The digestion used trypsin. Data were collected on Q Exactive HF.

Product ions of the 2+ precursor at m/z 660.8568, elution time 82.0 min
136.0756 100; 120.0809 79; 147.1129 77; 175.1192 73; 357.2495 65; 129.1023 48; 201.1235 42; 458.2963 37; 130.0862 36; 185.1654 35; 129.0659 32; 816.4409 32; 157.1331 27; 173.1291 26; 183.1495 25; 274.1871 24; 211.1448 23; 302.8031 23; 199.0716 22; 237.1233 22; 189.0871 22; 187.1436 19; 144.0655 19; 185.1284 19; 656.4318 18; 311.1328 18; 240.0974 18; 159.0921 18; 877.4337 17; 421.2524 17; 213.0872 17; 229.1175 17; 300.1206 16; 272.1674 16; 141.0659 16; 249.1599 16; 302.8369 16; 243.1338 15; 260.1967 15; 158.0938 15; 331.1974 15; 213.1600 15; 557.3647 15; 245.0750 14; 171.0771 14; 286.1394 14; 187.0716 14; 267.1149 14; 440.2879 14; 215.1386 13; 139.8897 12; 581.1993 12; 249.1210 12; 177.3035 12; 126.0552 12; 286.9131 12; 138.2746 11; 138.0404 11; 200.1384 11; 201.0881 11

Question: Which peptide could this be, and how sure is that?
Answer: DTTSM[Oxidation]LVVTPLK, probability 0.99

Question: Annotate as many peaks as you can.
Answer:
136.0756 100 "n/a"; 120.0809 79 "n/a"; 147.1129 77 "y1"; 175.1192 73 "n/a"; 357.2495 65 "y3"; 129.1023 48 "y1-H2O"; 201.1235 42 "n/a"; 458.2963 37 "y4"; 130.0862 36 "y1-NH3"; 185.1654 35 "n/a"; 129.0659 32 "n/a"; 816.4409 32 "n/a"; 157.1331 27 "n/a"; 173.1291 26 "n/a"; 183.1495 25 "n/a"; 274.1871 24 "n/a"; 211.1448 23 "n/a"; 302.8031 23 "n/a"; 199.0716 22 "b2-H2O"; 237.1233 22 "n/a"; 189.0871 22 "a2"; 187.1436 19 "n/a"; 144.0655 19 "n/a"; 185.1284 19 "n/a"; 656.4318 18 "y6"; 311.1328 18 "n/a"; 240.0974 18 "n/a"; 159.0921 18 "n/a"; 877.4337 17 "n/a"; 421.2524 17 "n/a"; 213.0872 17 "n/a"; 229.1175 17 "n/a"; 300.1206 16 "b3-H2O"; 272.1674 16 "n/a"; 141.0659 16 "n/a"; 249.1599 16 "n/a"; 302.8369 16 "n/a"; 243.1338 15 "n/a"; 260.1967 15 "y2"; 158.0938 15 "n/a"; 331.1974 15 "n/a"; 213.1600 15 "n/a"; 557.3647 15 "y5"; 245.0750 14 "n/a"; 171.0771 14 "n/a"; 286.1394 14 "n/a"; 187.0716 14 "n/a"; 267.1149 14 "n/a"; 440.2879 14 "y4-H2O"; 215.1386 13 "n/a"; 139.8897 12 "n/a"; 581.1993 12 "n/a"; 249.1210 12 "n/a"; 177.3035 12 "n/a"; 126.0552 12 "n/a"; 286.9131 12 "n/a"; 138.2746 11 "n/a"; 138.0404 11 "n/a"; 200.1384 11 "n/a"; 201.0881 11 "n/a"

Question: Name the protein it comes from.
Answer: Common pilus major fimbrillin subunit EcpA (PMI3002, B4F012, Proteus mirabilis), residues 43 to 54.

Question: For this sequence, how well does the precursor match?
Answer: The calculated m/z equals 660.8576; accordingly, the error equals -1.2 ppm.